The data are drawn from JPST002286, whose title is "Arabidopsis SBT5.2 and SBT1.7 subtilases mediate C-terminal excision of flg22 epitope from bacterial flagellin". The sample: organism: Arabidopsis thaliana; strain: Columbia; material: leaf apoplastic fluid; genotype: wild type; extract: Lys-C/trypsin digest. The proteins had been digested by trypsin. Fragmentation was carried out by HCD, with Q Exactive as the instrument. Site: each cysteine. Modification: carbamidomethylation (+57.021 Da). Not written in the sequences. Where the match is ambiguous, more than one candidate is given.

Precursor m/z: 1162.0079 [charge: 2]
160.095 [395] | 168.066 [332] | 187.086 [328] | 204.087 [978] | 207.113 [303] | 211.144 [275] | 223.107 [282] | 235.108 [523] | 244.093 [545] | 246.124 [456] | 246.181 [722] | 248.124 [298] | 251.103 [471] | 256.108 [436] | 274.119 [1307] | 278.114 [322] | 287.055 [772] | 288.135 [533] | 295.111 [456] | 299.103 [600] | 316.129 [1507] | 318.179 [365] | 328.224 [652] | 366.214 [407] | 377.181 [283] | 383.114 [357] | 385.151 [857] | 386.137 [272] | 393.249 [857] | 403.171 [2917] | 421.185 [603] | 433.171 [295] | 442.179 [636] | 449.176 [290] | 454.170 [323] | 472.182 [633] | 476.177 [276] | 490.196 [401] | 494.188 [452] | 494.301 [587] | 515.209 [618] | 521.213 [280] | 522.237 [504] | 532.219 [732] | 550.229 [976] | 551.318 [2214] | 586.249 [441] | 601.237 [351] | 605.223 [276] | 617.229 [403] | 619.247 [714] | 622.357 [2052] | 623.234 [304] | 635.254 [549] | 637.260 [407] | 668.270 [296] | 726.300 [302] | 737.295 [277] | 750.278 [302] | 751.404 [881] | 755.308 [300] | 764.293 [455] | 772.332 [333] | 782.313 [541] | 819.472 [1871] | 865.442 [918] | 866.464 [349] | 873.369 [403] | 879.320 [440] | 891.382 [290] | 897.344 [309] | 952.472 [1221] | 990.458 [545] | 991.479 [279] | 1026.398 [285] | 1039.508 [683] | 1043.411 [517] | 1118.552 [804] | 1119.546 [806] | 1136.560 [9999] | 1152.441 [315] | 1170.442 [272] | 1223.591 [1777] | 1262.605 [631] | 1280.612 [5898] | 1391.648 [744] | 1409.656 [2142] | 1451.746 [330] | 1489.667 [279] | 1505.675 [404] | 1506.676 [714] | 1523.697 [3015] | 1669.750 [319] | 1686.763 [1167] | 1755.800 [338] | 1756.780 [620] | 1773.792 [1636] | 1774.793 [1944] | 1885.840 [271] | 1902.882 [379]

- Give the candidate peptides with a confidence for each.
  1) FSWESYNEGSPSSNEAGTFVK (very strong, 99%)

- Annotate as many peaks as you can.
  207.113: a2; 223.107: int(SY-CO); 235.108: b2; 244.093: int(NE); 246.124: int(SW-CO); 246.181: y2; 251.103: int(SY); 256.108: int(SW-H2O); 274.119: int(SW); 278.114: int(YN); 288.135: int(WE-CO); 316.129: int(WE); 377.181: int(AGTF); 393.249: y3; 421.185: b3; 490.196: int(SWES); 494.188: int(ESYN); 494.301: y4; 515.209: int(PSSNE); 522.237: a4; 532.219: b4-H2O; 550.229: b4; 551.318: y5; 586.249: int(PSSNEA); 619.247: b5-H2O; 622.357: y6; 637.260: b5; 751.404: y7; 782.313: b6-H2O; 865.442: y8; 897.344: b7-NH3; 952.472: y9; 1039.508: y10; 1043.411: b8; 1118.552: y11-H2O; 1119.546: y11-H2O 13C; 1136.560: y11; 1170.442: b10-NH3; 1223.591: y12; 1262.605: y13-H2O; 1280.612: y13; 1391.648: y14-H2O; 1409.656: y14; 1505.675: y15-H2O; 1506.676: y15-NH3; 1523.697: y15; 1686.763: y16; 1756.780: y17-NH3; 1773.792: y17; 1774.793: y17 13C